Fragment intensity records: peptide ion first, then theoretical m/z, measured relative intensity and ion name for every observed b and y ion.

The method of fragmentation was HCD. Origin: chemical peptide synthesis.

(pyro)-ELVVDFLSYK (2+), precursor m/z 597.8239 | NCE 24
147.113 : 4 = y1
225.123 : 5 = b2
310.176 : 7 = y2
324.192 : 46 = b3
397.208 : 18 = y3
423.260 : 16 = b4
436.232 : 11 = y7++
485.766 : 14 = y8++
510.292 : 12 = y4
538.287 : 14 = b5
657.361 : 26 = y5
685.356 : 9 = b6
772.388 : 100 = y6
798.440 : 4 = b7
871.456 : 62 = y7
970.524 : 5 = y8

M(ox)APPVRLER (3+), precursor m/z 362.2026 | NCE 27
175.119 : 9 = y1
219.080 : 4 = b2
336.711 : 1 = y5++
385.238 : 37 = y6++
417.246 : 3 = y3
433.764 : 100 = y7++
469.283 : 16 = y8++

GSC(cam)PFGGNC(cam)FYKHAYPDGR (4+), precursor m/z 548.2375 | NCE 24
145.061 : 3 = b2
222.614 : 2 = y4++
232.140 : 7 = y2
305.091 : 4 = b3
408.193 : 2 = y7++
444.220 : 6 = y4
547.912 : 4 = y14+++
596.935 : 6 = y15+++
607.283 : 2 = y5
629.286 : 100 = y16+++
678.321 : 1 = y6
682.630 : 12 = y17+++
821.365 : 10 = y14++
894.899 : 4 = y15++

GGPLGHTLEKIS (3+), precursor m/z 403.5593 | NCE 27
106.050 : 47 = y1
110.071 : 8 = imm. H
115.050 : 39 = b2
212.103 : 19 = b3
219.134 : 22 = y2
345.705 : 8 = y6++
347.229 : 11 = y3
414.235 : 19 = y7++
442.745 : 61 = y8++
476.271 : 25 = y4
499.287 : 100 = y9++
519.267 : 3 = b6
547.814 : 53 = y10++
589.356 : 19 = y5
690.403 : 17 = y6
884.484 : 11 = y8

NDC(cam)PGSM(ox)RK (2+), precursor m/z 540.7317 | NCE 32
147.113 : 6 = y1
230.077 : 36 = b2
297.655 : 1 = y5++
303.214 : 3 = y2
346.181 : 21 = y6++
390.108 : 48 = b3
426.197 : 66 = y7++
450.249 : 2 = y3
483.710 : 13 = y8++
537.281 : 5 = y4
594.303 : 13 = y5
691.356 : 100 = y6
851.386 : 14 = y7
966.413 : 2 = y8

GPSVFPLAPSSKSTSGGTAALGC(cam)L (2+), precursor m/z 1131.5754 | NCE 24
155.081 : 1 = b2
242.114 : 5 = b3
292.133 : 16 = y2
341.182 : 10 = b4
349.154 : 9 = y3
462.238 : 22 = y4
488.250 : 38 = b5
533.275 : 19 = y5
585.303 : 4 = b6
604.312 : 8 = y6
698.387 : 24 = b7
762.381 : 3 = y8
769.424 : 100 = b8
782.885 : 2 = y17++
819.403 : 7 = y9
865.441 : 6 = b19++
866.477 : 5 = b9
887.954 : 45 = y19++
900.960 : 28 = b20++
906.435 : 7 = y10
953.509 : 4 = b10
957.502 : 46 = b21++
961.488 : 51 = y20++
986.013 : 12 = b22++
1011.022 : 3 = y21++
1066.028 : 26 = b23++
1094.515 : 5 = y12
1103.065 : 5 = y23++
1168.636 : 5 = b12
1356.716 : 6 = b14
1443.748 : 8 = b15
1493.726 : 99 = y16
1500.769 : 3 = b16
1557.791 : 3 = b17
1564.764 : 18 = y17
1658.838 : 5 = b18
1729.875 : 12 = b19
1774.900 : 61 = y19
1800.913 : 10 = b20
1913.997 : 4 = b21
1921.969 : 7 = y20

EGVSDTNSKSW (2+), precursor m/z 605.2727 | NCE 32
187.071 : 87 = b2
205.097 : 44 = y1
286.140 : 20 = b3
292.129 : 53 = y2
373.172 : 3 = b4
420.224 : 40 = y3
507.256 : 44 = y4
512.241 : 2 = y9++
621.299 : 40 = y5
703.289 : 5 = b7
722.347 : 48 = y6
790.321 : 3 = b8
837.374 : 35 = y7
918.416 : 2 = b9
924.406 : 100 = y8
1005.448 : 11 = b10
1023.474 : 8 = y9
1080.496 : 4 = y10